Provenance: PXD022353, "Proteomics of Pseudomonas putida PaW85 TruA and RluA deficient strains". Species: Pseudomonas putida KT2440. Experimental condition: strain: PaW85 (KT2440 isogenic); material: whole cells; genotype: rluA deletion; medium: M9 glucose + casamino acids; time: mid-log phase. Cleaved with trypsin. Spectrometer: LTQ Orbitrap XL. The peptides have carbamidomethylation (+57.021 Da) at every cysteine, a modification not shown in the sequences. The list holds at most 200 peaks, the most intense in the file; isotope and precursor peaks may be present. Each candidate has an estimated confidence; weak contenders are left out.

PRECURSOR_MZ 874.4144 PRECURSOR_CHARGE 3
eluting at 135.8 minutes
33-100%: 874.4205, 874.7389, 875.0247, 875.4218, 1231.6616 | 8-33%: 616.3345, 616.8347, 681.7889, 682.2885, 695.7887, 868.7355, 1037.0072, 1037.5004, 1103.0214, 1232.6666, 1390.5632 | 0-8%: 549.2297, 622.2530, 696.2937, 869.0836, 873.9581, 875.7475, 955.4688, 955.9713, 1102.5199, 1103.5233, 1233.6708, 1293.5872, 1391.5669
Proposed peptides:
* SSDKMYYSHSGFPGGIKEINFEK: tentative
Neutral mass: 2620.221 Da
Peak annotations: 549.2297 is b5, 616.3345 is y11^2+, 616.8347 is y11^2+ M+1, 622.2530 is b11^2+, 695.7887 is b12^2+, 696.2937 is b12^2+ M+1, 868.7355 is precursor-NH3^3+, 955.4688 is y17^2+, 1037.0072 is y18^2+, 1037.5004 is y18^2+ M+1, 1102.5199 is y19^2+, 1103.0214 is y19^2+ M+1, 1103.5233 is y19^2+ M+2, 1231.6616 is y11, 1232.6666 is y11 M+1, 1233.6708 is y11 M+2, 1390.5632 is b12, 1391.5669 is b12 M+1